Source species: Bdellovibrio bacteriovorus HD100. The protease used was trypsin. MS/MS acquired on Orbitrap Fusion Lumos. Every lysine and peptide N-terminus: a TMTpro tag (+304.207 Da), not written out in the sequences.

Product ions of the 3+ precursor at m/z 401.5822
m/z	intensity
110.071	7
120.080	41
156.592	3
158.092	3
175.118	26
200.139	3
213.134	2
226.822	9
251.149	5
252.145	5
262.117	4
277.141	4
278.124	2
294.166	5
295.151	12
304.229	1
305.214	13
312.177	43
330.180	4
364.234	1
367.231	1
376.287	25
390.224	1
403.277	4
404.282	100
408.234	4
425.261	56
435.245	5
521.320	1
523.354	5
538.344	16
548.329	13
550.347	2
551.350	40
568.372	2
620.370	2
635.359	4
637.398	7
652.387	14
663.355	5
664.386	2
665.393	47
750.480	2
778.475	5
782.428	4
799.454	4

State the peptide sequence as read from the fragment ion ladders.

The precursor ion at m/z 401.5822 carries charge 3+, so its neutral mass is 1201.725 Da.

The y ladder begins at 19.018 (water plus a proton) and is read from the C-terminus:
y1 175.118: +156.100 = R
y2 312.177: +137.059 = H
y3 425.261: +113.084 = L/I
y4 538.344: +113.083 = L/I
y5 652.387: +114.043 = N
y6 799.454: +147.067 = F
From the last y ion to the intact peptide (MH+): 403.28 = V with the terminal +304.21

For the b series, read from the N-terminus and start from a proton (1.007):
b1 404.282: +403.275 = V with the terminal +304.21
b2 551.350: +147.068 = F
b3 665.393: +114.043 = N
b4 778.475: +113.082 = L/I
Mass difference, last b ion to MH+ minus H2O: 406.25 = an unread stretch

The peptide comes out as VFNIIHR, calculated mass 1201.726 Da. The ladders do not distinguish L from I.

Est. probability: 0.99
Peak assignments:
175.118 y1
312.177 y2
156.592 y2++
425.261 y3
213.134 y3++
538.344 y4
652.387 y5
799.454 y6
404.282 b1
551.350 b2
665.393 b3
778.475 b4
158.092 y1-NH3
294.166 y2-H2O
295.151 y2-NH3
408.234 y3-NH3
521.320 y4-NH3
635.359 y5-NH3
782.428 y6-NH3
376.287 a1
523.354 a2
637.398 a3
750.480 a4
251.149 internal IH
262.117 internal FN
364.234 internal IIH
110.071 H immonium
120.080 F immonium
305.214 intact tag